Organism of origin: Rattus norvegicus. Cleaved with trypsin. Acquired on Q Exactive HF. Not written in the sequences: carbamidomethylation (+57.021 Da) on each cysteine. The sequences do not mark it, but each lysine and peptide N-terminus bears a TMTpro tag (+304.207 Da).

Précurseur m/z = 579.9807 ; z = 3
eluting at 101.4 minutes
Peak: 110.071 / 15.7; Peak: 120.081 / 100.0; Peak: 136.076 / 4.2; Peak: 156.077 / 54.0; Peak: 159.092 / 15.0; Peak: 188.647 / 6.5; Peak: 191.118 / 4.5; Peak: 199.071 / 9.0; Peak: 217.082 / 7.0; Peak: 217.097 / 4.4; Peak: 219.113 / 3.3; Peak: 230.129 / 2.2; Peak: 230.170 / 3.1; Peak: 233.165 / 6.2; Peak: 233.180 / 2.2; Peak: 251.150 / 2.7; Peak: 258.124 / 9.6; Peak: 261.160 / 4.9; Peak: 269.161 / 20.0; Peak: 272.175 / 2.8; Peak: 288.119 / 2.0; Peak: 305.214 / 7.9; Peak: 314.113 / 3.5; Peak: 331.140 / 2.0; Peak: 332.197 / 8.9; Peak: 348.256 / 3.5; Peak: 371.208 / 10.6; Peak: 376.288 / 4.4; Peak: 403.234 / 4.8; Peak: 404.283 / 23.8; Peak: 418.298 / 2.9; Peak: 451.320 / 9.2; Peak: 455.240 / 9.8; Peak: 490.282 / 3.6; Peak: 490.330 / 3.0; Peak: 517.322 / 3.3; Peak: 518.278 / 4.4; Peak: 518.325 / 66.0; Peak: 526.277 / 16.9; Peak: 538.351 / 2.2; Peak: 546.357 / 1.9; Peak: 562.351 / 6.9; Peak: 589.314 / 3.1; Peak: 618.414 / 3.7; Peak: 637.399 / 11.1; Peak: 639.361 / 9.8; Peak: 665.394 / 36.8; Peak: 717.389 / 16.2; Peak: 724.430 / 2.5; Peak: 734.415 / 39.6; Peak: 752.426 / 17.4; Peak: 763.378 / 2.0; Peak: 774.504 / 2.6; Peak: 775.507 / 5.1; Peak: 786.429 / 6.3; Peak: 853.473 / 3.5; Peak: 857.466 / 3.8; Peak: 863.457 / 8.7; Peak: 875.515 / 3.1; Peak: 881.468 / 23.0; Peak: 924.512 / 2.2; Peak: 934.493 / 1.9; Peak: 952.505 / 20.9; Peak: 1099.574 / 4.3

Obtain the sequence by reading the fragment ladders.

The precursor ion at m/z 579.9807 carries charge 3+, so its neutral mass is 1736.920 Da.

y series, read from the C-terminus, beginning at water plus a proton (19.018):
y1 156.077: +137.059 = H
y2 269.161: +113.084 = L/I
y3 455.240: +186.079 = W
y4 526.277: +71.037 = A
y5 639.361: +113.084 = L/I
y6 786.429: +147.068 = F
y7 857.466: +71.037 = A
Gap from the last y ion to MH+: 880.46 = an unassigned stretch

The b ladder begins at 1.007 (a proton) and is read from the N-terminus:
b1 404.283: +403.276 = V with the terminal +304.21
b2 518.325: +114.042 = N
b3 665.394: +147.069 = F
b4 752.426: +87.032 = S
b5 881.468: +129.042 = E
b6 952.505: +71.037 = A
b7 1099.574: +147.069 = F

It matches VNFSEAFIAWIH, which is 1736.921 Da by calculation. The ladders do not distinguish L from I.

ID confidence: secure
Peak assignments:
110.071 → H immonium
120.081 → F immonium
156.077 → y1
159.092 → W immonium
191.118 → internal AF-28
199.071 → internal SE-18
217.082 → internal SE
219.113 → internal AF
230.129 → internal AW-28
233.165 → internal FI-28
251.150 → y2-18
258.124 → internal AW
261.160 → internal FI
269.161 → y2
288.119 → internal SEA
305.214 → tag ion
332.197 → internal AFI
371.208 → internal IAW
376.288 → a1
403.234 → internal AFIA
404.283 → b1
455.240 → y3
490.330 → a2
518.278 → internal FIAW
518.325 → b2
526.277 → y4
637.399 → a3
639.361 → y5
665.394 → b3
724.430 → a4
734.415 → b4-18
752.426 → b4
786.429 → y6
853.473 → a5
857.466 → y7
863.457 → b5-18
881.468 → b5
924.512 → a6
934.493 → b6-18
952.505 → b6
1099.574 → b7